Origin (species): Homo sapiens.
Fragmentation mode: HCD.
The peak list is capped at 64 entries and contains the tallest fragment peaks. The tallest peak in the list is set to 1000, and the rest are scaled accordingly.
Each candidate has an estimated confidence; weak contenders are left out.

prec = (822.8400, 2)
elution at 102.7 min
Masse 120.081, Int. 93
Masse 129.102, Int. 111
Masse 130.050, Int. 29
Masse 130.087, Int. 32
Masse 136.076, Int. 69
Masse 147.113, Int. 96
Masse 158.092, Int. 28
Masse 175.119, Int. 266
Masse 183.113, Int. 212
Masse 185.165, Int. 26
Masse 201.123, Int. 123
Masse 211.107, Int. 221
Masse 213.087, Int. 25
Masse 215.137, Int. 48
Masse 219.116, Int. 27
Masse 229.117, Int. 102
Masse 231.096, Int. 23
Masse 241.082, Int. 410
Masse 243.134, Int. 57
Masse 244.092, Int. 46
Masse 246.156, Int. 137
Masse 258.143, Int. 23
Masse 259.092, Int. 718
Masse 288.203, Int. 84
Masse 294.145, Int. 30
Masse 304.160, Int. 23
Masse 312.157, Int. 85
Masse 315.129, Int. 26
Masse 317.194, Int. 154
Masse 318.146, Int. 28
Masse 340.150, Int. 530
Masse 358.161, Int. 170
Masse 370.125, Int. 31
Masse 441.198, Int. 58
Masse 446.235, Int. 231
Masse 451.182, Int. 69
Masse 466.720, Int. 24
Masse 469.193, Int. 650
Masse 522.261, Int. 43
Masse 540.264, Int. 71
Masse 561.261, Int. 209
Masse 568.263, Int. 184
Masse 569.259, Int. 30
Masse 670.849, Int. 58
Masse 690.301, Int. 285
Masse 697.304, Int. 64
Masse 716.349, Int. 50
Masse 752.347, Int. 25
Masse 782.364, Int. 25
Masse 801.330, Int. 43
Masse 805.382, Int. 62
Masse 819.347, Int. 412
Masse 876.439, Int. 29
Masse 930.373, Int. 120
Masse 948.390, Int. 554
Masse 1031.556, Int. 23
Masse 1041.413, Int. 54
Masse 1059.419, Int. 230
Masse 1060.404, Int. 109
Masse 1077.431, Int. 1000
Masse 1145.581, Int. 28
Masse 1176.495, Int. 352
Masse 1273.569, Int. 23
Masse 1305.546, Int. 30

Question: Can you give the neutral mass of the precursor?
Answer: By the relation M = (m/z − 1.00728) × 2, M is 1643.665 Da.

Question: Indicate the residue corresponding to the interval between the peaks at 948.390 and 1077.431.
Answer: The gap equals 129.041 and corresponds to glutamate (E), which has a residue mass of 129.043.

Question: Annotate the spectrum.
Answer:
1077.43	y9
259.09	int. EE
469.19	b4
948.39	y8
340.15	b3
819.35	y7
241.08	int. EE-H2O
1176.50	y10
690.30	y6
175.12	y1
446.24	y4
1059.42	y9-H2O
211.11	b2
183.11	a2
561.26	y5
568.26	b5
358.16	int. VEE
317.19	y3
246.16	y2
201.12	int. VE-CO
930.37	y8-H2O
1060.40	y9-NH3
229.12	int. VE
312.16	a3
540.26	a5
451.18	b4-H2O
697.30	b6
441.20	a4
801.33	y7-H2O
1305.55	y11
158.09	y1-NH3
231.10	int. EE-CO

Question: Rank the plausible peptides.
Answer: (pyro)-QVEEVEEEEDEAAR, 0.99

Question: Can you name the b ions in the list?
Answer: b2, b3, b4, b5 and b6.

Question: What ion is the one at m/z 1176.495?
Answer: The ion at m/z 1176.495 is y10, corresponding to the last 10 residues (VEEEEDEAAR), charge 1+.